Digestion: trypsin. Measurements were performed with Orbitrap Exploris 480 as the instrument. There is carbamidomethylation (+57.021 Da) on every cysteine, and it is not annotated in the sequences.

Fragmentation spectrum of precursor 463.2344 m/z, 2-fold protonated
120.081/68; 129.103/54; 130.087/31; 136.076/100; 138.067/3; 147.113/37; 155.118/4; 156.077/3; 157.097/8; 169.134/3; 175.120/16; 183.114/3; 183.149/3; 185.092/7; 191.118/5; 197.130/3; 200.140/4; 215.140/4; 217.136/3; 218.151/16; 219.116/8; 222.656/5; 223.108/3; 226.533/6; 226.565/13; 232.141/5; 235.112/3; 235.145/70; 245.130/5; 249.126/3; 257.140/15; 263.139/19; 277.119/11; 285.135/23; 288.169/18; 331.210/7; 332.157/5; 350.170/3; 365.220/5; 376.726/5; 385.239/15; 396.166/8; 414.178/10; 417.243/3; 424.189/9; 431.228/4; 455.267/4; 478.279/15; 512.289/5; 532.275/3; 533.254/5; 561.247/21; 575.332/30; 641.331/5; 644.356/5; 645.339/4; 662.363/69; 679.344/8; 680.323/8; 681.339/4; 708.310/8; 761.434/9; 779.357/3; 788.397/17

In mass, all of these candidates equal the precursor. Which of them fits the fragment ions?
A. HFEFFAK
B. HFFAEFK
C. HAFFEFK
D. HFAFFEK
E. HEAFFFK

Candidate A, HFEFFAK. Count the b and y ions that match: 11 for A, 5 for B, 3 for C, 5 for D and 3 for E.

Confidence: 90%
Annotation:
immonium F: 120.081
y1-H2O+: 129.103
y1-NH3+: 130.087
y1+: 147.113
y2-H2O+: 200.140
y2+: 218.151
a2+: 257.140
b2+: 285.135
y3+: 365.220
b3-H2O+: 396.166
b3+: 414.178
internal-FEF: 424.189
y4+: 512.289
a4+: 533.254
b4+: 561.247
y5+: 641.331
a5+: 680.323
b5+: 708.310
b6+: 779.357
y6+: 788.397